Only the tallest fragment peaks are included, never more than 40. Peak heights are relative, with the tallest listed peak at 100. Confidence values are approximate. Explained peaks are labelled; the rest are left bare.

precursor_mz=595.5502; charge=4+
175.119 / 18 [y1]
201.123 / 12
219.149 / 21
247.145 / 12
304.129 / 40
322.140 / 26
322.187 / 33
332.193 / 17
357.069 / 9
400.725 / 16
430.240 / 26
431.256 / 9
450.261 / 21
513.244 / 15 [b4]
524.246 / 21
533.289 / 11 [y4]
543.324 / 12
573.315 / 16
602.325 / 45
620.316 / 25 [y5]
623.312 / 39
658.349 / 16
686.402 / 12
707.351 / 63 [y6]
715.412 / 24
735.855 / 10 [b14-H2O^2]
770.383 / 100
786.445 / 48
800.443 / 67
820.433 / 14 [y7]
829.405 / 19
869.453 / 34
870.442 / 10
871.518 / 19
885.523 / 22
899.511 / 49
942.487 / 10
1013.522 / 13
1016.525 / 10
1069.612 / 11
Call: FLHDPSKDTGFVGSALSSNMIR, probability 90%
Modifications: none; Theoretical neutral mass: 2378.1689 Da; Matched intensity: 16%; Backbone bonds with an ion: 6 of 21; Order not shown by the fragments: F1-D4, P5-A15, N19-I21
Further peaks fit a co-eluting peptide: RPATFLNVVALGNVGAGK [z=3] - y4 332.193, b5 573.315, y7 602.325, b6 686.402, y8 715.412, y9 786.445, b7 800.443, b8 899.511, b10 1069.612

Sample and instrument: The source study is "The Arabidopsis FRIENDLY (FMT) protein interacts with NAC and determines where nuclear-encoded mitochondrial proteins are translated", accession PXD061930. The sample was prepared from Arabidopsis thaliana. Conditions of this sample: material: seedlings; time: 8 days growth, 6 h biotin labelling; medium: liquid medium; extract: streptavidin-purified biotinylated proteins, on-bead trypsin digest. The sample was digested using trypsin. The spectra were recorded on Q Exactive Plus.